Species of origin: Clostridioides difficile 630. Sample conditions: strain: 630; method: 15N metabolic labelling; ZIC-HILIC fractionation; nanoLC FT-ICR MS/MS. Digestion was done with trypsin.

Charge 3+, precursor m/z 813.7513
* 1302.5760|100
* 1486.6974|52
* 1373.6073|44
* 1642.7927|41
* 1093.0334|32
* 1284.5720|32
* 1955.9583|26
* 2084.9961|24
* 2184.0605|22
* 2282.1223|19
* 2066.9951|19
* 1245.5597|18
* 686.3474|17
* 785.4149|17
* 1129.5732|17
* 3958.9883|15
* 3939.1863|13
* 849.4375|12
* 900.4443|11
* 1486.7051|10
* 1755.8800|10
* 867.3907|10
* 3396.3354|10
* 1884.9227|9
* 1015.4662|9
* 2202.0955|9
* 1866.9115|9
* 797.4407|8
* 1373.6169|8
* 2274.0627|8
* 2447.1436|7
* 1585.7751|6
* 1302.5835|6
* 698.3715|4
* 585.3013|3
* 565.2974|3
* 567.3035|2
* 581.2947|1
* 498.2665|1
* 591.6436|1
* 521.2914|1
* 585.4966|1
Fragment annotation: y16 (1642.7927), y12-H2O (1284.5720), y19 (1955.9583), y20 (2084.9961), y21 (2184.0605), y20-H2O (2066.9951), y11 (1245.5597), y6 (686.3474), y7 (785.4149), y8 (900.4443), y14 (1486.7051), y17 (1755.8800), y18 (1884.9227), y9 (1015.4662), y18-H2O (1866.9115), b8 (797.4407), y13 (1373.6169), y15 (1585.7751), y12 (1302.5835), y5 (585.3013), y4 (498.2665)
Top candidate: GVVVEAELGVLAGTEDDVTSDVHK, high
Modified residues: none | Formula: C104H171N27O40 | Precursor error: +5.9 ppm | Matched intensity: 46% | Backbone bonds with an ion: 17 of 23 | Source protein: Fructose-1,6-bisphosphate aldolase (fba, Q188J1) | Residues: 128-151 | Protein's organism: Clostridioides difficile | Order not shown by the fragments: G1-V3, T14-E15, D21-K24